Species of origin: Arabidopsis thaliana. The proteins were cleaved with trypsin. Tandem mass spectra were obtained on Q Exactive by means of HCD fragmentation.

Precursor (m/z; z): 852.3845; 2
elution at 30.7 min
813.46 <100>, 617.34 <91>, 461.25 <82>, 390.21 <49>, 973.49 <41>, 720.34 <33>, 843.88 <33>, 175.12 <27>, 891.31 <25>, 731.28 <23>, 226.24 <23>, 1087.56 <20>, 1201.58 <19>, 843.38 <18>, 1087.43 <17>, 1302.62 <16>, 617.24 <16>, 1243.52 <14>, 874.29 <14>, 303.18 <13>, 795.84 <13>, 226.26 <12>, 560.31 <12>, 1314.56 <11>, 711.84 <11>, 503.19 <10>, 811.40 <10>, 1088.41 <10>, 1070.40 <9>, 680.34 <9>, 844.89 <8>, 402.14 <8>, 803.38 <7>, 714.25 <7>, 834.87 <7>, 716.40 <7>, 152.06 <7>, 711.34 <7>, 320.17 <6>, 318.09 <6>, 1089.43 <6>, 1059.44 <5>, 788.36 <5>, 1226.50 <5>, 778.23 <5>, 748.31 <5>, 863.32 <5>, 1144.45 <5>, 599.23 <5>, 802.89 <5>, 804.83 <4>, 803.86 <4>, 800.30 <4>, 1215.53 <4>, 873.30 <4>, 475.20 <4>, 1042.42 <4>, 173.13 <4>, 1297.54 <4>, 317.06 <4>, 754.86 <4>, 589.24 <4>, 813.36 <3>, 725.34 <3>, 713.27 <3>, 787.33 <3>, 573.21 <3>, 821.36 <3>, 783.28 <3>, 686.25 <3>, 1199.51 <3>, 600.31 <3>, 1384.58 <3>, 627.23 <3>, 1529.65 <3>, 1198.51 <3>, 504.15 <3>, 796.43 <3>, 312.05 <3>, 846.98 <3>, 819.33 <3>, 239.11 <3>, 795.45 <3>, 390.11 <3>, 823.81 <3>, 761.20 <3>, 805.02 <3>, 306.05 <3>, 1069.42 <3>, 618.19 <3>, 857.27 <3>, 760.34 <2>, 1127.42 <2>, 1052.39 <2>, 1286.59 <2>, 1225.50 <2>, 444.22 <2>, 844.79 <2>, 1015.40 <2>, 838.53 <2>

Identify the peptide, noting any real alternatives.
IC[+47.9847]HTNNC[+57.0215]PVGVASQR
Probability: 0.90

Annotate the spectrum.
| m/z | ion |
|---|---|
| 175.12 | y1 |
| 303.18 | y2 |
| 390.21 | y3 |
| 461.25 | y4 |
| 560.31 | y5 |
| 617.34 | y6 |
| 716.40 | y7 |
| 813.46 | y8 |
| 973.49 | y9 |
| 1201.58 | y11 |
| 1302.62 | y12 |
| 720.34 | y13 2+ |
| 795.84 | y14 2+ |
| 402.14 | b3 |
| 503.19 | b4 |
| 617.24 | b5 |
| 731.28 | b6 |
| 891.31 | b7 |
| 1087.43 | b9 |
| 1144.45 | b10 |
| 1243.52 | b11 |
| 1314.56 | b12 |
| 1529.65 | b14 |
| 444.22 | y4-NH3 |
| 600.31 | y6-NH3 |
| 795.45 | y8-H2O |
| 796.43 | y8-NH3 |
| 711.34 | y13-H2O 2+ |
| 711.84 | y13-NH3 2+ |
| 787.33 | y14-NH3 2+ |
| 599.23 | b5-H2O |
| 713.27 | b6-H2O |
| 714.25 | b6-NH3 |
| 873.30 | b7-H2O |
| 874.29 | b7-NH3 |
| 1069.42 | b9-H2O |
| 1070.40 | b9-NH3 |
| 1127.42 | b10-NH3 |
| 1225.50 | b11-H2O |
| 1226.50 | b11-NH3 |
| 1297.54 | b12-NH3 |
| 475.20 | a4 |
| 589.24 | a5 |
| 863.32 | a7 |
| 843.38 | precursor-H2O 2+ |
| 843.88 | precursor-NH3 2+ |
| 239.11 | int. HT |
| 390.11 | int. C[+47.9847]HT |
| 504.15 | int. C[+47.9847]HTN |

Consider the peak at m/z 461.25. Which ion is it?
The peak at m/z 461.25 comes from y4, that is, the last 4 residues (ASQR), charge 1+.

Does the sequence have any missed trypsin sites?
No missed cleavages.

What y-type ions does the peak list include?
y1, y2, y3, y4, y5, y6, y7, y8, y9, y11, y12, y13 and y14.

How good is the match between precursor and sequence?
Computed m/z 852.3830, giving +1.7 ppm error.